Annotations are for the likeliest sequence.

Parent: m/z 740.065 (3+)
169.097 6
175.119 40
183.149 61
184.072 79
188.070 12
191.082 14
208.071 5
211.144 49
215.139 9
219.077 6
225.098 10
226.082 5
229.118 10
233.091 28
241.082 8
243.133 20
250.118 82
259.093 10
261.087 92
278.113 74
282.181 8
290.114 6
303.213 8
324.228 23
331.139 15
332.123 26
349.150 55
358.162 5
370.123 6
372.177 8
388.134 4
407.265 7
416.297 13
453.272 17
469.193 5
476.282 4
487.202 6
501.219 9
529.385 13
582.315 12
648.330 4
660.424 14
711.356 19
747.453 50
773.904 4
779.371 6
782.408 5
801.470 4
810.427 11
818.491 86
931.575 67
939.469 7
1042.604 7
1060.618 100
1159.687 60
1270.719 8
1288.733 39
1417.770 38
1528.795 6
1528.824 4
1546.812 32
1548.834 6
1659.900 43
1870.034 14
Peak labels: 175.119 = y(1), 303.213 = y(2), 416.297 = y(3), 529.385 = y(4), 660.424 = y(5), 747.453 = y(6), 818.491 = y(7), 931.575 = y(8), 1060.618 = y(9), 1159.687 = y(10), 1288.733 = y(11), 1417.770 = y(12), 1546.812 = y(13), 773.904 = y(13)(2+), 1659.900 = y(14), 1870.034 = y(16), 278.113 = b(2), 349.150 = b(3), 801.470 = y(7)-NH3, 1042.604 = y(9)-H2O, 1270.719 = y(11)-H2O, 1528.795 = y(13)-H2O, 261.087 = b(2)-NH3, 331.139 = b(3)-H2O, 332.123 = b(3)-NH3, 250.118 = a(2), 169.097 = AP internal, 183.149 = PI-CO internal, 211.144 = PI internal, 215.139 = LE-CO internal, 229.118 = EV internal, 241.082 = EE-H2O internal, 243.133 = LE internal, 259.093 = EE internal, 282.181 = API internal, 324.228 = PIL internal, 358.162 = EEV internal, 370.123 = EEE-H2O internal, 372.177 = LEE internal, 388.134 = EEE internal, 453.272 = PILE internal, 487.202 = EEEV internal, 501.219 = LEEE internal, 582.315 = PILEE internal, 711.356 = PILEEE internal
Putative peptide: NYAPILEEEVEIASMILKR 99%
Explained intensity: 85%
Protein match: DNA-binding response regulator (BG04_4356, A0A0B6APP5)
Protein positions: 120-138
Taxon: Priestia megaterium
Precursor neutral mass: 2217.173 Da
Order not shown by the fragments: N1-Y2, P4-I5

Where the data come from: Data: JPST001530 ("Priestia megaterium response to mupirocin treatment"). The sample is from Priestia megaterium NBRC 15308 = ATCC 14581. Experimental condition: strain: NBRC 15308 (ATCC 14581). The peptides result from digestion with trypsin. Instrument of acquisition: Q Exactive.